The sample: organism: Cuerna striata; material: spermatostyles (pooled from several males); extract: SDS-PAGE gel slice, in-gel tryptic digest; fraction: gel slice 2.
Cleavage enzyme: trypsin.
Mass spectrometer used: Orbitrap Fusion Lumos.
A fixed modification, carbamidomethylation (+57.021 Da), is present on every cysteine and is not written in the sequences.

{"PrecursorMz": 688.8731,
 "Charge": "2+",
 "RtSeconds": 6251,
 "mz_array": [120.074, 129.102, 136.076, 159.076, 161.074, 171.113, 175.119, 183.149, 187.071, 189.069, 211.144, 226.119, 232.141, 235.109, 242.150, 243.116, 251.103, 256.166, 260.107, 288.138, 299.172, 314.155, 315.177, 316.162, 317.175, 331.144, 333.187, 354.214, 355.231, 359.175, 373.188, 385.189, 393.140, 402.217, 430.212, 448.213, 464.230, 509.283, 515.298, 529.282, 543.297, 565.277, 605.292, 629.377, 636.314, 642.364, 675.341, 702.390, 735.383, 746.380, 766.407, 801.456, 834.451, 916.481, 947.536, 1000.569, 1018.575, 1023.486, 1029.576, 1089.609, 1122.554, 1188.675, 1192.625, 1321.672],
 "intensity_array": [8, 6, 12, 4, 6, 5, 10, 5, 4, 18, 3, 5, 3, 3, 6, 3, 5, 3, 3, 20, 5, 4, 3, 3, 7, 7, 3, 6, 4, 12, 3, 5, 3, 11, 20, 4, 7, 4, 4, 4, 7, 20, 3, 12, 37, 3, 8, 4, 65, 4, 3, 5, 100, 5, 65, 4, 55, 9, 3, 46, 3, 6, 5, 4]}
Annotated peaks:
* 175.119 = y1 +R
* 232.141 = y2 +G
* 333.187 = y3 +T
* 464.230 = y4 +M
* 565.277 = y5 +T
* 636.314 = y6 +A
* 735.383 = y7 +V
* 834.451 = y8 +V
* 947.536 = y9 +I
* 1018.575 = y10 +A
* 1089.609 = y11 +A
* 1188.675 = y12 +V
* 189.069 = b2 +GM
* 288.138 = b3 +V
* 359.175 = b4 +A
* 430.212 = b5 +A
* 543.297 = b6 +I
* 642.364 = b7 +V
* 315.177 = y3-H2O
* 316.162 = y3-NH3
* 1000.569 = y10-H2O
* 161.074 = a2
* 402.217 = a5
* 515.298 = a6
* 159.076 = int TG
* 171.113 = int VA
* 242.150 = int VAA
* 256.166 = int AAI
* 373.188 = int MVAA
Interpretation: GMVAAIVVATMTGR - 99%
Chemical formula: C58H105N17O17S2
Monoisotopic mass: 1375.7316 Da
Precursor mass error: +0.1 ppm
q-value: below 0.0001